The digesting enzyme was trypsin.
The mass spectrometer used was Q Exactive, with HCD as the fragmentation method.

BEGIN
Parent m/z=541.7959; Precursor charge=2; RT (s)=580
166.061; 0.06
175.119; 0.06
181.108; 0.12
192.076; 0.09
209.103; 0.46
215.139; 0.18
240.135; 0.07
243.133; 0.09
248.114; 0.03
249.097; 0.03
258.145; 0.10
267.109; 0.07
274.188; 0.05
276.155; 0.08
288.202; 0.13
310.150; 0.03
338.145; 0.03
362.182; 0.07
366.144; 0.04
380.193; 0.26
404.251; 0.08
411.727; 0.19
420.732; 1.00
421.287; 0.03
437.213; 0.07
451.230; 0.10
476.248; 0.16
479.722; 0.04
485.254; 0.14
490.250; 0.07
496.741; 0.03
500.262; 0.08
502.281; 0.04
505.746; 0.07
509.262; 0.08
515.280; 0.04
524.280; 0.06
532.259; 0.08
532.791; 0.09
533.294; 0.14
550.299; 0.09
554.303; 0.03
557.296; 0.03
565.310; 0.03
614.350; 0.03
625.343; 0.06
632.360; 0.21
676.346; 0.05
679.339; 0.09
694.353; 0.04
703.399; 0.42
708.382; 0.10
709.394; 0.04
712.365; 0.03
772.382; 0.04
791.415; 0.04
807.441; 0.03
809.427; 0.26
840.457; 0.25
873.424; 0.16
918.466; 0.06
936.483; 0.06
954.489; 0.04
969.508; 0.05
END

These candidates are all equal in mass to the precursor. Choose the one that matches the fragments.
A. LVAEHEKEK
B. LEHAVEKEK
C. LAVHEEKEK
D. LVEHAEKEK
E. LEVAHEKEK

B, which is LEHAVEKEK.

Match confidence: confident, 99%
Matched peaks: 215.139 -> a2; 243.133 -> b2; 249.097 -> internal-EH-H2O; 258.145 -> y2-H2O; 267.109 -> internal-EH; 276.155 -> y2; 338.145 -> internal-EHA; 362.182 -> b3-H2O; 380.193 -> b3; 404.251 -> y3; 411.727 -> y7-H2O^2+; 420.732 -> y7^2+; 437.213 -> internal-EHAV; 451.230 -> b4; 476.248 -> y8-H2O^2+; 485.254 -> y8^2+; 515.280 -> y4-H2O; 532.791 -> precursor-H2O^2+; 533.294 -> y4; 550.299 -> b5; 614.350 -> y5-H2O; 632.360 -> y5; 679.339 -> b6; 703.399 -> y6; 807.441 -> b7; 840.457 -> y7; 918.466 -> b8-H2O; 936.483 -> b8; 969.508 -> y8
Another precursor seems to contribute: AHTM[Oxidation]AHEIR, 2+, precursor 541.26. Ions: 175.119 -> y1; 209.103 -> b2; 288.202 -> y2; 310.150 -> b3; 554.303 -> y4; 625.343 -> y5; 772.382 -> y6; 873.424 -> y7